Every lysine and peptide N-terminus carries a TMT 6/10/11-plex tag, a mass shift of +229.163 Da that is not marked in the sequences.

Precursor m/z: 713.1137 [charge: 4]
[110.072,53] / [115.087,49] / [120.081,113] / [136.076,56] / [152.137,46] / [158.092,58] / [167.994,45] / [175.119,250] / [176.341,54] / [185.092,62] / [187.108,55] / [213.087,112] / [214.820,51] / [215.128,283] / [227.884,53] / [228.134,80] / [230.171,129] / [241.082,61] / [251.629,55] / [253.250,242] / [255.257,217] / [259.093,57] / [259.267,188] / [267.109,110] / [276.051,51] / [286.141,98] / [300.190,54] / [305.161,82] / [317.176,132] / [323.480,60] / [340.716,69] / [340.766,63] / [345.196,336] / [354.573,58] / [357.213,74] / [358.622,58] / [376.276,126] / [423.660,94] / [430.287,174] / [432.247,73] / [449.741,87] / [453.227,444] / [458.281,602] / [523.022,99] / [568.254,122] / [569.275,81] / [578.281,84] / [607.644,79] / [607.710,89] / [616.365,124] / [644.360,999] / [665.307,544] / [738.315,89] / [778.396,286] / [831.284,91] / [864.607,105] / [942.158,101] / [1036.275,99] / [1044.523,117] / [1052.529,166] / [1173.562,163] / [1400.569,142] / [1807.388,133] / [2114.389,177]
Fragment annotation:
F immonium	120.081
y1-NH3	158.092
y1	175.119
int PS	185.092
int SV	187.108
int PD	213.087
int VQ	228.134
cleaved tag	230.171
int EE-H2O	241.082
int EE	259.093
int ADV	286.141
int SVL	300.190
y2-NH3	305.161
b1	345.196
a2	430.287
y3	453.227
b2	458.281
y4	568.254
a3	616.365
b3	644.360
y5	665.307
y6	778.396
b7	1044.523
b8	1173.562
Top candidate: DIWPSSEEIADVVQSSVLPDMFR
How sure: probable, 90%
Mods: only the fixed ones
Formula: C124[13C]4H198N29[15N]O41S
Monoisotopic mass: 2848.4156 Da
Intensity explained: 56%
Bond coverage: 10 of 22
Protein match: Aconitate hydratase (KIW84_024425, A0A9D4YK54)
Residues the ladder does not order: P4-E7, I9-V17, M21-F22

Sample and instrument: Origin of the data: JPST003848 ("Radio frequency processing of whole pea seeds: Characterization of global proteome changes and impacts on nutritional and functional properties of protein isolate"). Biological source: Lathyrus oleraceus subsp. oleraceus. Sample conditions: material: seed protein isolate. The peptides result from digestion with trypsin. Instrument = Q Exactive.